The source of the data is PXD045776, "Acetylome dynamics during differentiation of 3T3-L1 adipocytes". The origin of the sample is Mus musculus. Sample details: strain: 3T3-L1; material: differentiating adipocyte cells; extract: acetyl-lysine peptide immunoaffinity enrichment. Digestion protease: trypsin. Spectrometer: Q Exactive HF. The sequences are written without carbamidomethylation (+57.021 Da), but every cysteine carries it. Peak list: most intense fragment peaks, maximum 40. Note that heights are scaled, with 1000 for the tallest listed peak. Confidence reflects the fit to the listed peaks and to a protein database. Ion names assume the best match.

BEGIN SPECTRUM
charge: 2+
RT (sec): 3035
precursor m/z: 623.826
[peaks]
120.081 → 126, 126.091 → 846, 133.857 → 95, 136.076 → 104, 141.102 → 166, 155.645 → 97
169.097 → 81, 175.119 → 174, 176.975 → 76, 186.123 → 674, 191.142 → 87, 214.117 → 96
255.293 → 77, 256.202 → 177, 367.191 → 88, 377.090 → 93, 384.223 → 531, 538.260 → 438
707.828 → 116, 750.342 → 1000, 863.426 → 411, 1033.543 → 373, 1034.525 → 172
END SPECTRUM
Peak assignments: y1 +R at 175.119; y4 +AYE at 538.260; y6 +PD at 750.342; y7 +L at 863.426; y8 +K(ac) at 1033.543; b2 +NV at 214.117; b3 +K(ac) at 384.223; b3-NH3 at 367.191; a2 at 186.123; imm. K(ac)-NH3 at 126.091; imm. Y at 136.076
Proposed peptide: NVK(ac)LPDAYER (near certain)
PTMs: acetylation on K3
Formula: C55H87N15O18
Calculated mass: 1245.6354 Da
Bonds covered: 5 of 9
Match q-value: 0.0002
Neutral mass: 1245.637 Da
Stretches of unproven order: N1-V2, P5-D6, A7-E9